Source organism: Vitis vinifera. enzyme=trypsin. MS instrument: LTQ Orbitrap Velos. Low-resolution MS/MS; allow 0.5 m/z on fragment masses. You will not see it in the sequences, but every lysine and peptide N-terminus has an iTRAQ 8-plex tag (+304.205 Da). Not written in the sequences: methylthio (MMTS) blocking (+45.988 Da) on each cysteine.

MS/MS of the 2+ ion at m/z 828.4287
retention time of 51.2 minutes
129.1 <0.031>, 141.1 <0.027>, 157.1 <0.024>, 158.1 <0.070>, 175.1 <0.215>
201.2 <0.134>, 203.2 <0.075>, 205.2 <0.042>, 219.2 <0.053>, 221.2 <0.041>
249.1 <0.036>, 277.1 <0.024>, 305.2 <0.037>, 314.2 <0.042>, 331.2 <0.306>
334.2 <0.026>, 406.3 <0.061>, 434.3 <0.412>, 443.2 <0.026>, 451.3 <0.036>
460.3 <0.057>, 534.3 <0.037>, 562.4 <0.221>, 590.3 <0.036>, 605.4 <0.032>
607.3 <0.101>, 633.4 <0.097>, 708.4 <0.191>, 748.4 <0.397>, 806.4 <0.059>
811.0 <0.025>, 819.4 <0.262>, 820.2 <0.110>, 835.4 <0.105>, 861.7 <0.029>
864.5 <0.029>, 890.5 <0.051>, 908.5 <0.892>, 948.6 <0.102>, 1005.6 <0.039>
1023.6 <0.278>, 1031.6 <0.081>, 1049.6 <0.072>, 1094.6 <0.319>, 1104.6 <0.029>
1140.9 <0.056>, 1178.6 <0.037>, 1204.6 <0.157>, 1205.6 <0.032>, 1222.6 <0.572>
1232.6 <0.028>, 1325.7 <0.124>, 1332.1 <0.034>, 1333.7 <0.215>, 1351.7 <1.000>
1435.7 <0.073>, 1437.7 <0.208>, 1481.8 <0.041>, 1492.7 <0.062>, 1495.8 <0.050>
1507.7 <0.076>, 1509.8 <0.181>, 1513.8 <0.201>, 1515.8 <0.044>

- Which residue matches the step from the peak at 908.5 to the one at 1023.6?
  Delta = 115.1; match: aspartate (D) (residue mass 115.0).

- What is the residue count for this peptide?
  Residues: 12.

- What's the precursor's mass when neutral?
  1654.843 Da, which is the difference m/z − 1.00728 multiplied by 2.

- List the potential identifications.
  {"EQADSLTFEGVR": "near certain"}

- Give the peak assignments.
  * 157.1 = y1-H2O
* 158.1 = y1-NH3
* 175.1 = y1
* 314.2 = y3-NH3
* 331.2 = y3
* 406.3 = a1
* 434.3 = b1
* 443.2 = y4-NH3
* 460.3 = y4
* 534.3 = a2
* 562.4 = b2
* 590.3 = y5-NH3
* 605.4 = a3
* 607.3 = y5
* 633.4 = b3
* 708.4 = y6
* 748.4 = b4
* 819.4 = parent-H2O^2
* 835.4 = b5
* 890.5 = y8-H2O
* 908.5 = y8
* 948.6 = b6
* 1005.6 = y9-H2O
* 1023.6 = y9
* 1031.6 = b7-H2O
* 1049.6 = b7
* 1094.6 = y10
* 1178.6 = b8-H2O
* 1204.6 = y11-H2O
* 1222.6 = y11
* 1325.7 = b9
* 1481.8 = b11

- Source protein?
  DEK-C domain-containing protein (VitviT2T_027095, A0ABY9DS46), residues 39 to 50.